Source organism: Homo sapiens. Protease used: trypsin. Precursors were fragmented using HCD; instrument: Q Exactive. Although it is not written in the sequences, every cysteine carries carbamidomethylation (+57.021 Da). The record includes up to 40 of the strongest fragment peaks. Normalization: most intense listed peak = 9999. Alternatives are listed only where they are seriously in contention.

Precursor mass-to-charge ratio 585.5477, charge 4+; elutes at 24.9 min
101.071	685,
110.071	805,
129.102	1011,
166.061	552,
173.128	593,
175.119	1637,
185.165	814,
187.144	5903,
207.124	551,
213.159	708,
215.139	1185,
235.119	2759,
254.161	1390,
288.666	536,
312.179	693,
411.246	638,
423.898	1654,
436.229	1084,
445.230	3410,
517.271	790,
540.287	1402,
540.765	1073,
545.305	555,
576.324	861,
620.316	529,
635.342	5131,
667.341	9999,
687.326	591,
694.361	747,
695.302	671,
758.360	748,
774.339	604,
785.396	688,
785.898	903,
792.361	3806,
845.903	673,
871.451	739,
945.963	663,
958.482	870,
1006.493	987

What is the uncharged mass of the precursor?
It comes to 2338.162 Da, via (m/z − 1.00728) × 4.

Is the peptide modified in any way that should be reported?
Affirmative: oxidation on M18.

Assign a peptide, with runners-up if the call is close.
TLPHSLGGAGDPRPPQAM[Oxidation]EVHR, probability 0.99

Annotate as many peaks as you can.
- Q immonium, 101.071
- H immonium, 110.071
- y1, 175.119
- a2, 187.144
- internal PH-CO, 207.124
- b2, 215.139
- internal PH, 235.119
- internal PR, 254.161
- y2, 312.179
- y3, 411.246
- y11^3+, 445.230
- y4, 540.287
- y9^2+, 540.765
- internal PRPPQ, 576.324
- y11-CH4SO^2+, 635.342
- y11^2+, 667.341
- y5, 687.326
- y6-CH4SO, 694.361
- y6, 758.360
- y16^2+, 845.903
- y18^2+, 945.963
- b11, 1006.493